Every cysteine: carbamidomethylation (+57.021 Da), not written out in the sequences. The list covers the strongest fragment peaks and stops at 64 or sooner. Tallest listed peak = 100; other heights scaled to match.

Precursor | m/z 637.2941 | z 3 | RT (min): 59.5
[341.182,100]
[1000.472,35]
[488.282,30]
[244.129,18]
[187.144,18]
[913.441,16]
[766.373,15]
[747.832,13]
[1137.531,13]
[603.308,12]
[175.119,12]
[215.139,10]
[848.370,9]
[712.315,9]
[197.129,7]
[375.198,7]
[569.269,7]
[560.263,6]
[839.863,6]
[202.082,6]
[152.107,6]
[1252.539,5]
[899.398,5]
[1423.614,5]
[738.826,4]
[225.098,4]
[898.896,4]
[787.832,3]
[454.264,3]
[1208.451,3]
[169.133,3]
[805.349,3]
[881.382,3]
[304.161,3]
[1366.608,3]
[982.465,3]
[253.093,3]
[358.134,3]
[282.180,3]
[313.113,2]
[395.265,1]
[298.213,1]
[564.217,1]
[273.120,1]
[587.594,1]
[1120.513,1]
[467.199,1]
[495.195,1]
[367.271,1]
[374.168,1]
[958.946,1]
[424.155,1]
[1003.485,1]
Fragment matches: 175.119 (y_1); 304.161 (y_2); 375.198 (y_3); 488.282 (y_4); 603.308 (y_5); 766.373 (y_6); 913.441 (y_7); 1000.472 (y_8); 1137.531 (y_9); 569.269 (y_9 2+); 1366.608 (y_11); 1423.614 (y_12); 712.315 (y_12 2+); 747.832 (y_13 2+); 848.370 (y_15 2+); 898.896 (y_16 2+); 215.139 (b_2); 982.465 (y_8-H2O); 1120.513 (y_9-NH3); 560.263 (y_9-H2O 2+); 738.826 (y_13-H2O 2+); 839.863 (y_15-NH3 2+); 197.129 (b_2-H2O); 187.144 (a_2); 202.082 (SN internal); 225.098 (HS internal); 253.093 (DH internal); 273.120 (SNA internal); 358.134 (AGND internal); 374.168 (TSNA internal); 424.155 (GNDH internal); 899.398 (y_16 2+ 13C)
Peptide matches:
1. LTSNAGNDHSFYDLAER (confident)
Calculated mass: 1908.8602 Da; Precursor error: +0.1 ppm; Cleavages seen: 14 of 16; Species: Salmo salar; Observed mass: 1908.860 Da

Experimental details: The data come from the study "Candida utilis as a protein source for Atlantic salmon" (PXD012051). Origin (species): Salmo salar. Sample details: material: blood plasma. Proteolytic enzyme: trypsin. The measurements were made on Q Exactive.